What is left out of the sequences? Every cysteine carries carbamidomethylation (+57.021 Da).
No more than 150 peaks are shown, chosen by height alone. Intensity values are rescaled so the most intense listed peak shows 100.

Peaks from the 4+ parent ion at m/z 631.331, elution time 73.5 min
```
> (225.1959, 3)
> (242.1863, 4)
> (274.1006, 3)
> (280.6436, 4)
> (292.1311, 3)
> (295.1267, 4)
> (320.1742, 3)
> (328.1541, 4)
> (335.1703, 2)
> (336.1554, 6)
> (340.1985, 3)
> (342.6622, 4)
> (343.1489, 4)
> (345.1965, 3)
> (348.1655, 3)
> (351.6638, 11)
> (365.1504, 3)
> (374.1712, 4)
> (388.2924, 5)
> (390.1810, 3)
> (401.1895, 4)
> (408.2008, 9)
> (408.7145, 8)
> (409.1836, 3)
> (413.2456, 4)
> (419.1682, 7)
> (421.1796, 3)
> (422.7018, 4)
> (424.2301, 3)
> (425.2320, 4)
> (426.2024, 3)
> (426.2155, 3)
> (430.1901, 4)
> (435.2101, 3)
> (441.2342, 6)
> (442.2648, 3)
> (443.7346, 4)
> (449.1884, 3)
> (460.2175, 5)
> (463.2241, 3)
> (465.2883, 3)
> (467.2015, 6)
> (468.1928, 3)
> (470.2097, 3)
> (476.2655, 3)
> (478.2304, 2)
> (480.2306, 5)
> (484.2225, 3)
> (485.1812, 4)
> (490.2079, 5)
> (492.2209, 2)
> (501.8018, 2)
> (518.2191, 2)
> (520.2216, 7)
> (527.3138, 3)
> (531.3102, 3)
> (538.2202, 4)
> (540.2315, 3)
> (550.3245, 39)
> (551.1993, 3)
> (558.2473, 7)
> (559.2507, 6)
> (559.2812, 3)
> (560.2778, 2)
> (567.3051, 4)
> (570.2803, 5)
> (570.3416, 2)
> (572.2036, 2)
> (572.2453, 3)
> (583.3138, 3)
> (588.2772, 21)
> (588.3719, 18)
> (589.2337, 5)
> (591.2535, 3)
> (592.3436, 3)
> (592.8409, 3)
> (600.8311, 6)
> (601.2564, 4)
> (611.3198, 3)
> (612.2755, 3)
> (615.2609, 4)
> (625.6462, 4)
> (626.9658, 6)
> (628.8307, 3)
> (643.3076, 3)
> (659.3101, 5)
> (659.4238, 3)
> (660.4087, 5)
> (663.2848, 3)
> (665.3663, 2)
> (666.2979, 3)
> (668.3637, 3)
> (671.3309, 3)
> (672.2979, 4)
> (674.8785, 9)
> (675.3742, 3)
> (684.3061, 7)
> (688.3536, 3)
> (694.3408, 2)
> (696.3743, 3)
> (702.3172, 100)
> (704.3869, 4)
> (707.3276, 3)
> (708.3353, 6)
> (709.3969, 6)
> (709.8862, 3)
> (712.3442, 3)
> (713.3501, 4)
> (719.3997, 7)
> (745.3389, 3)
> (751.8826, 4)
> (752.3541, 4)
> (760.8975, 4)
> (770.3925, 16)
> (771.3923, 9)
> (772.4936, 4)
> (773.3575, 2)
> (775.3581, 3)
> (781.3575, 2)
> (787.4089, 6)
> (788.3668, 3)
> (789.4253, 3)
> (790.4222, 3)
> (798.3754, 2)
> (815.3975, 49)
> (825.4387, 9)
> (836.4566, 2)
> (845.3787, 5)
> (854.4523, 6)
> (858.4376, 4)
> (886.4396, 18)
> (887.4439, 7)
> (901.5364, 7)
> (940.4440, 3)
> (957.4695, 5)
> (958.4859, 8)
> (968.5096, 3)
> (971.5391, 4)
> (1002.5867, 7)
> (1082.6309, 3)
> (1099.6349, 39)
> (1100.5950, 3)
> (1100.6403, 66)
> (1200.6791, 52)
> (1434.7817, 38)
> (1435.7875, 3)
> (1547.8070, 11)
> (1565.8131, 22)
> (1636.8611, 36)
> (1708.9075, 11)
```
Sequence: IHSSYNLAAMSFTPTEIAAEIKK (confident)
Elemental formula: C113H180N28O35S
Bond coverage: 13 of 22
Observed mass: 2521.295 Da
Stretches of unproven order: I1-Y5, S11-F12, I17-A18, A19-E20, I21-K23
Fragment matches:
- y3, 388.29
- y5, 588.37
- y7, 772.49
- y8, 901.54
- y9, 1002.59
- y9++, 501.80
- y10, 1099.63
- y10++, 550.32
- y11, 1200.68
- y13, 1434.78
- y14, 1565.81
- y15, 1636.86
- y16++, 854.45
- b5, 588.28
- b6, 702.32
- b6++, 351.66
- b7, 815.40
- b7++, 408.20
- b8, 886.44
- b9, 957.47
- b13++, 712.34
- y8-H2O++, 442.26
- y12-H2O++, 665.37
- y14-H2O, 1547.81
- b3-H2O, 320.17
- b6-H2O, 684.31
- b6-H2O++, 342.66
- b6-NH3++, 343.15
- b7-NH3, 798.38
- b8-NH3++, 435.21
- b9-NH3, 940.44
- b14-NH3++, 752.35
- a7, 787.41
- int IK, 242.19
- int SFT, 336.16
- int PTEI, 441.23
- int SYNL, 478.23
- b8 M+1, 887.44
- y13 M+1, 1435.79

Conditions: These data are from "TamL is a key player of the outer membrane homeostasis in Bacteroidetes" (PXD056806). Organism of origin: Flavobacterium johnsoniae. Outer membrane or OMV proteins digested by FASP with trypsin; nanoLC (C18 Aurora 25 cm, 60 min gradient) on timsTOF Pro with DDA-PASEF. Conditions of this sample: medium: CYE medium. Enzymatic digestion was performed using trypsin. The mass spectrometer used for acquisition was timsTOF Pro.